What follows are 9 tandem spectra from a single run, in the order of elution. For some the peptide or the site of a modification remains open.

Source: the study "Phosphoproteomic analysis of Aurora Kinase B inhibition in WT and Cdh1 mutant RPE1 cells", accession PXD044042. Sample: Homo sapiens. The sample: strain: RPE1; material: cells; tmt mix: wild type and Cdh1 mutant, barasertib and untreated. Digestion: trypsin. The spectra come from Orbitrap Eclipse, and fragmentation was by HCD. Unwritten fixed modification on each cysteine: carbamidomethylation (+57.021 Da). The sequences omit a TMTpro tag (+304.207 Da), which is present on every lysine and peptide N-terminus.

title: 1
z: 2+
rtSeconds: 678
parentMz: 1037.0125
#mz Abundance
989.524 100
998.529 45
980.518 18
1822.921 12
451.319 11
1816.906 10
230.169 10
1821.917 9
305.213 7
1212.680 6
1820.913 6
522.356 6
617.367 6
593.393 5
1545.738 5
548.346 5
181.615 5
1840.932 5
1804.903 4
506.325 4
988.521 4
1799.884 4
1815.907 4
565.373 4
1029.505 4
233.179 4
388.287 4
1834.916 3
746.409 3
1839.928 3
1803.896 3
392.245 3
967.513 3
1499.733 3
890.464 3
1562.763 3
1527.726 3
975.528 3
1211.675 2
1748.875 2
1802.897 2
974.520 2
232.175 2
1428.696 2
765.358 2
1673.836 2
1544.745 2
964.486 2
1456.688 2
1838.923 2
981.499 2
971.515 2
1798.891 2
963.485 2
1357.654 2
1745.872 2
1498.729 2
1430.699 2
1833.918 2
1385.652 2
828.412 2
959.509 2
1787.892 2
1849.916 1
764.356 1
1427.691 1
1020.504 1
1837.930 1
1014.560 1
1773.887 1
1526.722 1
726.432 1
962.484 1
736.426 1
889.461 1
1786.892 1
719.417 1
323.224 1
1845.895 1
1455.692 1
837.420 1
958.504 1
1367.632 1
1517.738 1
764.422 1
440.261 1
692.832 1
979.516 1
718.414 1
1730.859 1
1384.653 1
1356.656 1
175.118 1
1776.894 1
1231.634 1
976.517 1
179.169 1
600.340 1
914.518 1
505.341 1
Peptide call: SRSES(ph)ETSTMAAK
Estimated confidence: less likely
Also possible: SRSESETS(ph)TMAAK [less likely]; SRSESET(ph)STMAAK [less likely]; SRS(ph)ESETSTMAAK [less likely]
Too few site-determining ions to place the modification firmly.
Identified fragments (top candidate):
y1	451.319
whole tag	305.213
y2	522.356
b3-H2O	617.367
y3	593.393
b2	548.346
b4-H2O	746.409
b1	392.245
y11-H3PO4 isotope	1428.696
y11-H3PO4	1427.691
b6-H3PO4	962.484
a4	736.426
b4	764.422

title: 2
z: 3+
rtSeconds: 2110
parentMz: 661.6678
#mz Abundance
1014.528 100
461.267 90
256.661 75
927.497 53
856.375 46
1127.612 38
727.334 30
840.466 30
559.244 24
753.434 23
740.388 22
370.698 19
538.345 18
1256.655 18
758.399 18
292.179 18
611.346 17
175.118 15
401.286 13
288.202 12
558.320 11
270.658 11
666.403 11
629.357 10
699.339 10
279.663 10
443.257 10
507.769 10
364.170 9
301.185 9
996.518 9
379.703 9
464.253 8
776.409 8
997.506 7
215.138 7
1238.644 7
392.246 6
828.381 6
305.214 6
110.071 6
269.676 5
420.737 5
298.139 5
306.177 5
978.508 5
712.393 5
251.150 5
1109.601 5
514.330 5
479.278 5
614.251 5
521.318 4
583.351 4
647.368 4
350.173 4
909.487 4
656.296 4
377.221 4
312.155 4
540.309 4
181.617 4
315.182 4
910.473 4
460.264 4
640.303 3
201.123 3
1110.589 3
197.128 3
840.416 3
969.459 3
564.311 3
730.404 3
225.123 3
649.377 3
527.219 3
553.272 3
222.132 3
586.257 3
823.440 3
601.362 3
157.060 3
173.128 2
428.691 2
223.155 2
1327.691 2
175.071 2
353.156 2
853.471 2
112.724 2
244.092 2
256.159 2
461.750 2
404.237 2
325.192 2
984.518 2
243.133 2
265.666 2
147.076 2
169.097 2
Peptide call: SS(ph)PAELSSSSQHLLR
Estimated confidence: almost certain
Also possible: none in contention
Identified fragments:
y9	1014.528
b2-H3PO4	461.267
y8	927.497
b5	856.375
y10	1127.612
b4	727.334
y7	840.466
b2	559.244
y6	753.434
y4	538.345
y11	1256.655
b5-H3PO4	758.399
y1	175.118
y3	401.286
y2	288.202
b3-H3PO4	558.320
y5	666.403
b4-H3PO4	629.357
a4	699.339
y9^2+	507.769
y9-H2O	996.518
y8^2+	464.253
y9-NH3	997.506
EL-CO internal	215.138
y11-H2O	1238.644
b1	392.246
a5	828.381
whole tag	305.214
H immonium	110.071
y4^2+	269.676
y7^2+	420.737
PAE internal	298.139
HL internal	251.150
y10-H2O	1109.601
y4-NH3	521.318
y8-H2O	909.487
b3	656.296
y6^2+	377.221
y8-NH3	910.473
LS internal	201.123
y10-NH3	1110.589
b6	969.459
y10^2+	564.311
EL-H2O internal	225.123
y5-NH3	649.377
y7-NH3	823.440
SS-H2O internal	157.060
LS-CO internal	173.128
HL-CO internal	223.155
y12	1327.691
SS internal	175.071
SQH internal	353.156
y5-NH3^2+	325.192
EL internal	243.133
SS-CO internal	147.076
PA internal	169.097

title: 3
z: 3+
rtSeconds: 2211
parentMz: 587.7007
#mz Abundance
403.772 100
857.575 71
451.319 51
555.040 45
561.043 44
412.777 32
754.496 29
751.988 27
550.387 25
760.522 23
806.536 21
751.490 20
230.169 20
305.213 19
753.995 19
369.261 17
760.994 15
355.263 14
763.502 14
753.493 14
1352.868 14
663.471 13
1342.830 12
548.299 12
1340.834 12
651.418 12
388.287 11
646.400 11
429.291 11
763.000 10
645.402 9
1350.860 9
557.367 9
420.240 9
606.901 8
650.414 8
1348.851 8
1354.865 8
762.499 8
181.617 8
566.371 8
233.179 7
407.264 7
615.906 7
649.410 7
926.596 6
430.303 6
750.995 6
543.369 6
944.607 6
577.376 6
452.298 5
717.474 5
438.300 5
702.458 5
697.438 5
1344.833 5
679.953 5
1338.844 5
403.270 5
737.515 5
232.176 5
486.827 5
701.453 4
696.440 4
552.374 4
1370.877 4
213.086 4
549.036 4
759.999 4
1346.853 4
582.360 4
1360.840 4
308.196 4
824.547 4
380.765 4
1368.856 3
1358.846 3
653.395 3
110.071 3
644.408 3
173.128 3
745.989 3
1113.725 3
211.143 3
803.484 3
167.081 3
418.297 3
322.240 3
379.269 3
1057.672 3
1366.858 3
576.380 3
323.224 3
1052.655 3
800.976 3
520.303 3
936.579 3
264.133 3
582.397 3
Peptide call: KS(ph)PPLVK
Estimated confidence: almost certain
Also possible: none in contention
Identified fragments:
b2-H3PO4^2+	403.772
y5	857.575
y1	451.319
precursor-H3PO4^3+	555.040
y2	550.387
y4	760.522
b2-H3PO4	806.536
whole tag	305.213
b1^2+	369.261
y3	663.471
y5^2+	429.291
b5-H3PO4^2+	557.367
b6-H3PO4^2+	606.901
PPLV internal	407.264
y6-H3PO4	926.596
b3-H3PO4^2+	452.298
b1	737.515
PPL internal	308.196
y4^2+	380.765
b5-H3PO4	1113.725

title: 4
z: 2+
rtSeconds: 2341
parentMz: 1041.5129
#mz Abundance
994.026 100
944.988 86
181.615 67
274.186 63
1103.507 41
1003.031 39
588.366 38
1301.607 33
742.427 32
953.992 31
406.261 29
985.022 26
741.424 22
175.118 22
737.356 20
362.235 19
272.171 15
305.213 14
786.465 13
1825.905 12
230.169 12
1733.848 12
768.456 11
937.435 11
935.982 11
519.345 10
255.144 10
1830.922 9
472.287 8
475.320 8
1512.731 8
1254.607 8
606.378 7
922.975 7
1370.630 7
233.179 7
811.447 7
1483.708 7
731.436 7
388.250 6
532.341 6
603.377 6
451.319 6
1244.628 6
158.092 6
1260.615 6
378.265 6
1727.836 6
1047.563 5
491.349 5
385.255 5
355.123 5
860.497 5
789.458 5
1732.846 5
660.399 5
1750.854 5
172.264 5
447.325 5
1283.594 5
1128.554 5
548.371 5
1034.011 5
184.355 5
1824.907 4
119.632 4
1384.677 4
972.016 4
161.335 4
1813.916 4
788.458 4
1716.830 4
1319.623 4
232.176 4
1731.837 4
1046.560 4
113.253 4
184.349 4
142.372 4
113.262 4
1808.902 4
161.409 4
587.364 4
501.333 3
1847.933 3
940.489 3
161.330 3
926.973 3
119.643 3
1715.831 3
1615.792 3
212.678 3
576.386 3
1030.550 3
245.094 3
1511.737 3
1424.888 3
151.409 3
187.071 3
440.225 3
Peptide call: GLGAGAGAGEES(ph)PATSLPR
Estimated confidence: highly likely
Also possible: none in contention
Identified fragments:
y7	741.424
y1	175.118
b1	362.235
y2	272.171
whole tag	305.213
y2-NH3	255.144
y4	472.287
b2	475.320
b6	731.436
b3	532.341
b4	603.377
y1-NH3	158.092
y3	385.255
b5	660.399
a2	447.325
b7	788.458

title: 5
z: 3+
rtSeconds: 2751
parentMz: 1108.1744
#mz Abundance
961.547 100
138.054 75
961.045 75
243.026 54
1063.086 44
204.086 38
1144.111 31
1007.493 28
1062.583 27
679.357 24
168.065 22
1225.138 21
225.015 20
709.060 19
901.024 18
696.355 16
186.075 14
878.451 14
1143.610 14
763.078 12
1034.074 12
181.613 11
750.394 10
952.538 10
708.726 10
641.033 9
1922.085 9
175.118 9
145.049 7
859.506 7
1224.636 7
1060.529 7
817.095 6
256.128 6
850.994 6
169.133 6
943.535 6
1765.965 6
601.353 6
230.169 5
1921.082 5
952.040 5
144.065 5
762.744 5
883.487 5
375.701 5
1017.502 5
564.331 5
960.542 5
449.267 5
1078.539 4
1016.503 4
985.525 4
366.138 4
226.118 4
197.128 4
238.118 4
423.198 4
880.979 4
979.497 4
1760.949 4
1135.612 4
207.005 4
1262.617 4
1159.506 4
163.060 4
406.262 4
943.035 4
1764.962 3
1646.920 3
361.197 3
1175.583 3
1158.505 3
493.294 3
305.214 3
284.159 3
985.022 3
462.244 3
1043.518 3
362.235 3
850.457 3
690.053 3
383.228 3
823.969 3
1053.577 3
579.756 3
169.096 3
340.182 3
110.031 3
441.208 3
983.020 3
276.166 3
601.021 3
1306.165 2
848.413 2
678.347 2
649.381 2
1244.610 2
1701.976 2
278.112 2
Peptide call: TSADAQEPASPVVSPQQS(ph)PPTS(ph)PHTWR
Estimated confidence: about even
Also possible: TSADAQEPASPVVS(ph)PQQSPPTS(ph)PHTWR [less likely]; TSADAQEPASPVVSPQQS(ph)PPT(ph)SPHTWR [less likely]
Too few site-determining ions to place the modification firmly.
Identified fragments (top candidate):
b7	1007.493
b4	679.357
y5	696.355
b6	878.451
b5	750.394
y1	175.118
y9-H3PO4	1060.529
b3	564.331
a7	979.497
b10	1262.617
y9 isotope	1159.506
b1	406.262
y2	361.197
b9	1175.583
y9	1158.505
b2	493.294
whole tag	305.214
y3	462.244
a6	850.457
y9^2+	579.756
y5-H2O	678.347
b10-H2O	1244.610

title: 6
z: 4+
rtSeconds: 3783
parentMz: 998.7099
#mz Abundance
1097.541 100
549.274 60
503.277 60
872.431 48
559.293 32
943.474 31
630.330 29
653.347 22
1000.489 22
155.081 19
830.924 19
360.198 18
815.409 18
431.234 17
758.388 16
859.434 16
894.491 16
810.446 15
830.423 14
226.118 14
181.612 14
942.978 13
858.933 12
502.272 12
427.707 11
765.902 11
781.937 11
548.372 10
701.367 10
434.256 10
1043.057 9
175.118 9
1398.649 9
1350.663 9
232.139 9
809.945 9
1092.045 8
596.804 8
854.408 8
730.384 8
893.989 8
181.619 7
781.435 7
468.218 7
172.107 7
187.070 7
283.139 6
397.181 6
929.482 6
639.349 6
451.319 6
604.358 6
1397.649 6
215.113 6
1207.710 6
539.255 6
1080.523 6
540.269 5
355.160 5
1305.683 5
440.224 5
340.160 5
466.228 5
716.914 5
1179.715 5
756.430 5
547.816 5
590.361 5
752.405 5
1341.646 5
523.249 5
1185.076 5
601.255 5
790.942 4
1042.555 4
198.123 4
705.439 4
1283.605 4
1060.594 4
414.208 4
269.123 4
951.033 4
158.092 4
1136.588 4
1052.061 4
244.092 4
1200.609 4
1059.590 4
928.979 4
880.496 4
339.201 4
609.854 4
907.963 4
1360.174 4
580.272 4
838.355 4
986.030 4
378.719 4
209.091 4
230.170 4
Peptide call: ES(ph)PRPLQLPGAEGPAIS(ph)DGEEGGGEPGAGGGAAGAAGAGR
Estimated confidence: almost certain
Also possible: none in contention
Identified fragments:
y15	1097.541
y15^2+	549.274
b2-H3PO4	503.277
y12	872.431
y7	559.293
y13	943.474
y8	630.330
b8^2+	653.347
y14	1000.489
PG internal	155.081
b12^2+ isotope	830.924
y4	360.198
y11	815.409
y5	431.234
y10	758.388
b13^2+ isotope	859.434
b15-H3PO4^2+ isotope	894.491
b13-H3PO4^2+ isotope	810.446
b12^2+	830.423
PGA internal	226.118
b15^2+	942.978
b13^2+	858.933
y6	502.272
b4^2+	427.707
b11^2+	765.902
b12-H3PO4^2+ isotope	781.937
y9	701.367
b1	434.256
y1	175.118
y19 isotope	1398.649
y2	232.139
b13-H3PO4^2+	809.945
b7^2+	596.804
b4	854.408
b10^2+	730.384
b15-H3PO4^2+	893.989
b12-H3PO4^2+	781.435
EG internal	187.070
PGAG internal	283.139
PGAGGG internal	397.181
b8-H3PO4^2+	604.358
y19	1397.649
y2-NH3	215.113
b8-H3PO4	1207.710
y15-NH3	1080.523
PGAE internal	355.160
b8	1305.683
PGAGG internal	340.160
b11-H3PO4^2+	716.914
b4-H3PO4	756.430
b7-H3PO4^2+	547.816
b2	601.255
PRPLQL internal	705.439
y17	1283.605
y5-NH3	414.208
y1-NH3	158.092
EGG internal	244.092
PLQ internal	339.201
b4-H3PO4^2+	378.719

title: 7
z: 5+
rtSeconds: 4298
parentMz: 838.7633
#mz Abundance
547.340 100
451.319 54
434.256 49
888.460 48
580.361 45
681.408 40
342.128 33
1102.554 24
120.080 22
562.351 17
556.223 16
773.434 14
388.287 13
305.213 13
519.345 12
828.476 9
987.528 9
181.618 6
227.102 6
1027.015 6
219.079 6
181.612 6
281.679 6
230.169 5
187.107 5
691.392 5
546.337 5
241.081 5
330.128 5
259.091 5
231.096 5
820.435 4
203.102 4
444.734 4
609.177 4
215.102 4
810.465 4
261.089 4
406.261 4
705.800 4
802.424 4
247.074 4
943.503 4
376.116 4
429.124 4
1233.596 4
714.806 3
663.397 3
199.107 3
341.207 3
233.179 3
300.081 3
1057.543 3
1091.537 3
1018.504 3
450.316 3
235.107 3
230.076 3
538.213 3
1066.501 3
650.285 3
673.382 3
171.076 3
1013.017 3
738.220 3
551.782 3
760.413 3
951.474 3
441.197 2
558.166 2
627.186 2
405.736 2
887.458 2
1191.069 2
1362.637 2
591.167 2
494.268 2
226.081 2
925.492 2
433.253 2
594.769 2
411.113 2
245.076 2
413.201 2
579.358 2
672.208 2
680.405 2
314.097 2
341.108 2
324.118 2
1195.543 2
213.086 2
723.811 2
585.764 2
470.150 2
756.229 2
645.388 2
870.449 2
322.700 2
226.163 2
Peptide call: EIPEDVDMEEEKES(ph)EDS(ph)DEENDFTEK
Estimated confidence: almost certain
Also possible: none in contention
Identified fragments:
b2	547.340
y1	451.319
b1	434.256
b5	888.460
y2	580.361
y3	681.408
PED internal	342.128
b7	1102.554
F immonium	120.080
y2-H2O	562.351
PEDVD internal	556.223
b4	773.434
whole tag	305.213
a2	519.345
y4	828.476
b6	987.528
PE internal	227.102
b12^2+	1027.015
DM-CO internal	219.079
y2-H2O^2+	281.679
DV-CO internal	187.107
EEK internal	691.392
EE-H2O internal	241.081
DVD internal	330.128
EE internal	259.091
TE internal	231.096
EEEK internal	820.435
TE-CO internal	203.102
DV internal	215.102
y4-H2O	810.465
ME internal	261.089
a1	406.261
DM internal	247.074
y5	943.503
DME internal	376.116
b8	1233.596
y3-H2O	663.397
PE-CO internal	199.107
y3^2+	341.207
y6	1057.543
b13^2+	1091.537
b12-NH3^2+	1018.504
ND internal	230.076
EEK-H2O internal	673.382
PEDV internal	441.197
y4-H2O^2+	405.736
b9	1362.637
y5-H2O	925.492
ED internal	245.076
PED-H2O internal	324.118
TE-H2O internal	213.086
b5-H2O	870.449
y1^2+	226.163

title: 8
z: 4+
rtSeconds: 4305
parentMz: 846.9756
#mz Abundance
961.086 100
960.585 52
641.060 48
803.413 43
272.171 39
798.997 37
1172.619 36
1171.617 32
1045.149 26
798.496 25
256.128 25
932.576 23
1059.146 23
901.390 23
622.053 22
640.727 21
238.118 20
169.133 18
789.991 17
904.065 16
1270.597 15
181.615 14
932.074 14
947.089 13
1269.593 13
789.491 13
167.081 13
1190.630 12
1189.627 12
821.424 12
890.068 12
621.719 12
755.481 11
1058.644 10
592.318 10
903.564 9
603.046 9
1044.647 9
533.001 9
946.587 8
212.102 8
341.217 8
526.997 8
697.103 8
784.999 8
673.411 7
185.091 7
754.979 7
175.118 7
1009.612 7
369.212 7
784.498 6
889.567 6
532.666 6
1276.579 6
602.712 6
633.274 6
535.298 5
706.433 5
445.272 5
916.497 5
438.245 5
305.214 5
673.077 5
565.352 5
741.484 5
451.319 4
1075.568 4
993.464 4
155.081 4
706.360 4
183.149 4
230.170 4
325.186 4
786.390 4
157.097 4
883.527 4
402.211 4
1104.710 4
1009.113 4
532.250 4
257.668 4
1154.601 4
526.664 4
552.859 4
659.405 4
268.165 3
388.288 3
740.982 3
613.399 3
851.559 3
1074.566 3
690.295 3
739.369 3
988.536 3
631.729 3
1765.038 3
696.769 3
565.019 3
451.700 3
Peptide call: NKPRPPPLSPLGGPVPSALPNGPPS(ph)PR
Estimated confidence: almost certain
Also possible: none in contention
Identified fragments:
b13^2+ isotope	961.086
b13^2+	960.585
b13^3+ isotope	641.060
y8-H3PO4	803.413
y2	272.171
b9^2+ isotope	798.997
y12-H3PO4 isotope	1172.619
y12-H3PO4	1171.617
b9^2+	798.496
PSA internal	256.128
b12^2+ isotope	932.576
b15^2+ isotope	1059.146
y8	901.390
b12^3+ isotope	622.053
b13^3+	640.727
PSA-H2O internal	238.118
b9-H2O^2+ isotope	789.991
b11^2+ isotope	904.065
y12 isotope	1270.597
b12^2+	932.074
y12	1269.593
b9-H2O^2+	789.491
b12^3+	621.719
b8^2+ isotope	755.481
b15^2+	1058.644
y6-H3PO4	592.318
b11^2+	903.564
b11^3+ isotope	603.046
b9^3+ isotope	533.001
GGP internal	212.102
b14^3+ isotope	673.411
b8^2+	754.979
y1	175.118
b14^2+ isotope	1009.612
PSAL internal	369.212
b9^3+	532.666
b11^3+	602.712
y5	633.274
y5-H3PO4	535.298
y9-H3PO4	916.497
y4-H3PO4	438.245
whole tag	305.214
b14^3+	673.077
b10^3+ isotope	565.352
y7-H3PO4	706.360
LPN internal	325.186
y8-H3PO4^2+	402.211
b4	1104.710
b14^2+	1009.113
b4^2+	552.859
PLG internal	268.165
b2	851.559
y11-H3PO4	1074.566
y6	690.295
b10^3+	565.019

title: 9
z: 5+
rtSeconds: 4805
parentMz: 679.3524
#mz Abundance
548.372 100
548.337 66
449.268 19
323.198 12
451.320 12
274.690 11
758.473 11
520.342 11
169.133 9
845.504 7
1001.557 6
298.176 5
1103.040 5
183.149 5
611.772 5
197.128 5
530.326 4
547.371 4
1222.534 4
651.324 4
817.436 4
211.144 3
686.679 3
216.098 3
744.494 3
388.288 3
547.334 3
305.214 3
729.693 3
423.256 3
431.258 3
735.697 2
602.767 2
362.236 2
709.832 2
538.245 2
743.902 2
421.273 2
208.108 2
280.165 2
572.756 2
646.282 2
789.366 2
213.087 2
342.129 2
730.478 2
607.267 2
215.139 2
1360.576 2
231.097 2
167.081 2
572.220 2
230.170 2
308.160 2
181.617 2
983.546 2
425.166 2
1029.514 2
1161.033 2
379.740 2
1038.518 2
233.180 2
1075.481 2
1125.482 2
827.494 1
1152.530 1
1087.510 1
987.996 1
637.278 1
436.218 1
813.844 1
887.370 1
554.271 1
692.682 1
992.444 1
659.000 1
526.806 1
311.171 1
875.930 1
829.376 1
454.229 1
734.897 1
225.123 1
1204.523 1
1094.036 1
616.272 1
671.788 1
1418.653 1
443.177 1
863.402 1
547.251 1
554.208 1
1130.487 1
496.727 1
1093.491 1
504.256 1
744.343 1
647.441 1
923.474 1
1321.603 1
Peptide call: GSVPLSSS(ph)PPATHFPDETEITNPVPK
Estimated confidence: more likely than not
Also possible: GSVPLSS(ph)SPPATHFPDETEITNPVPK [less likely]
Too few site-determining ions to place the modification firmly.
Identified fragments (top candidate):
y2	548.372
b3	548.337
b2	449.268
y1	451.320
y2^2+	274.690
b5	758.473
a3	520.342
VP-CO internal	169.133
b6	845.504
b8-H3PO4	1001.557
PLS internal	298.176
PL-CO internal	183.149
VP internal	197.128
b3-H2O	530.326
PPATHF internal	651.324
PL internal	211.144
TN internal	216.098
y4	744.494
whole tag	305.214
b2-H2O	431.258
b1	362.236
a2	421.273
PLS-H2O internal	280.165
PD internal	213.087
PDE internal	342.129
a5	730.478
IT internal	215.139
ET internal	231.097
PDETE internal	572.220
b19^2+	1161.033
b6-H2O	827.494
b18-H2O^2+	1087.510
PATHF internal	554.271
NPV internal	311.171
PDET internal	443.177
PPATH internal	504.256
y3	647.441